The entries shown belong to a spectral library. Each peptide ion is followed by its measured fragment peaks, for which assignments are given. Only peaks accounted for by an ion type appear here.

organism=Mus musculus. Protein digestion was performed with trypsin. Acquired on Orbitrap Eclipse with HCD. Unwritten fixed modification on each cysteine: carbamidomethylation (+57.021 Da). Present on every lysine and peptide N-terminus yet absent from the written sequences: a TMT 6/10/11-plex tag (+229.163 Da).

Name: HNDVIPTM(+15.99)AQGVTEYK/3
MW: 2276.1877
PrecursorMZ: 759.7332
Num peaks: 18
110.071 199 Imm-H
136.076 102 Imm-Y
230.170 999 whole tag
298.653 89 b3^2
328.132 27 internal PTM(+15.99)-18
346.143 23 internal PTM(+15.99)
358.265 153 y1-18
367.229 46 b1
376.276 421 y1
539.338 77 y2
596.299 287 b3
667.373 29 a4
668.380 41 y3
695.366 168 b4
769.428 69 y4
780.456 29 a5
808.450 150 b5
925.518 36 y6
Estimated confidence: 99%

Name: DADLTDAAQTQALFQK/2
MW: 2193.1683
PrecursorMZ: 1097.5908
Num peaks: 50
120.081 65 Imm-F
159.076 21 internal AD-28
187.071 32 internal AD
200.103 49 internal AQ
212.103 54 internal QT-18
217.082 33 internal TD
230.113 72 internal QT
230.170 947 whole tag
258.108 28 internal DAA
276.134 22 internal FQ
283.140 26 internal AQT-18
288.119 36 internal TDA
301.150 84 internal AQT
345.197 446 b1
359.156 25 internal TDAA
359.249 19 y1-17
376.276 339 y1
388.239 118 a2
416.234 127 b2
429.208 17 internal AQTQ
486.323 24 y2-18
487.308 54 y2-17
504.334 161 y2
513.250 23 b3-18
531.261 999 b3
616.351 49 a4
644.345 173 b4
651.402 146 y3
717.398 32 a5
727.382 38 b5-18
745.393 89 b5
764.486 62 y4
835.523 59 y5
842.409 67 b6-18
860.419 612 b6
903.461 25 a7
913.444 20 b7-18
931.456 224 b7
963.583 20 y6
974.499 22 a8
984.482 17 b8-18
1002.493 137 b8
1064.628 23 y7
1065.632 26 y7 M+1
1102.556 24 a9
1130.552 66 b9
1213.588 24 b10-18
1214.590 30 b10-18 M+1
1359.657 18 b11
1360.661 28 b11 M+1
Estimated confidence: 99%

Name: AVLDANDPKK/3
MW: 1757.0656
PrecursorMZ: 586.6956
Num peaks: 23
230.170 999 whole tag
273.212 181 a1
301.207 390 b1
328.187 16 internal VLD
367.271 15 y2^2
372.281 116 a2
376.276 352 y1
400.276 315 b2
415.797 713 y3^2
416.141 15 internal DAND
485.365 21 a3
513.360 112 b3
565.850 47 y6^2
610.376 18 b4-18
628.386 336 b4
679.905 16 y8^2
680.406 18 y8^2 M+1
699.424 61 b5
785.469 15 a6
813.467 47 b6
830.586 103 y3
911.470 15 b7-17
928.492 274 b7
Estimated confidence: 99%